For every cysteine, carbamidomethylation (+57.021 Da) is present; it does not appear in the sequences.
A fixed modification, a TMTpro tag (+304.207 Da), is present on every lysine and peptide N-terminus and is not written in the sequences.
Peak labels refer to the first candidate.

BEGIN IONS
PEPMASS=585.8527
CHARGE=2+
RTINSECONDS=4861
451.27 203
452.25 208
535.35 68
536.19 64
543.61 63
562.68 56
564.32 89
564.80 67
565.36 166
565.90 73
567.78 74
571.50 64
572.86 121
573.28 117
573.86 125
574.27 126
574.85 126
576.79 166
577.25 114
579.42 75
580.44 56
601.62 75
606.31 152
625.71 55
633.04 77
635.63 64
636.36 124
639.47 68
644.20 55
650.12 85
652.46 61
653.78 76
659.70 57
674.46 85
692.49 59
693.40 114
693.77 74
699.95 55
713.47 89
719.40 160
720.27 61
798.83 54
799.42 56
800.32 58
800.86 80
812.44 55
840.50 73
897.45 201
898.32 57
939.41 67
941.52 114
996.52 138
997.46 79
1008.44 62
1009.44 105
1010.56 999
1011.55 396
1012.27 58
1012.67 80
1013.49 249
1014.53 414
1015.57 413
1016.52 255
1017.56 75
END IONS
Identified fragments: 535.35 y5; 606.31 y6; 719.40 y7; 452.25 b1; 565.36 b2; 636.36 b3; 693.40 b4; 840.50 b5; 897.45 b6; 996.52 b7; 812.44 a5; 576.79 precursor-H2O++; 720.27 y7 M+1; 898.32 b6 M+1; 997.46 b7 M+1
Assignment: FIAGFGVR (0.99)
Precursor error: +2.3 ppm
Intensity explained: 23%
Bonds covered: 7 of 7
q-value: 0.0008
Measured neutral mass: 1169.691 Da
Order taken from the database: none

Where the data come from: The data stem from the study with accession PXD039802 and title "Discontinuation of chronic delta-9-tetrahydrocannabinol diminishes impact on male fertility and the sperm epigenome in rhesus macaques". Source species: Macaca mulatta. Conditions of this sample: run type: fraction series; material: seminal fluid; mixed conditions: pre-THC, moderate THC, heavy THC and post-discontinuation samples plus pooled reference. Proteins were digested with trypsin. Measured on Orbitrap Fusion. Low-resolution MS/MS; allow 0.5 m/z on fragment masses.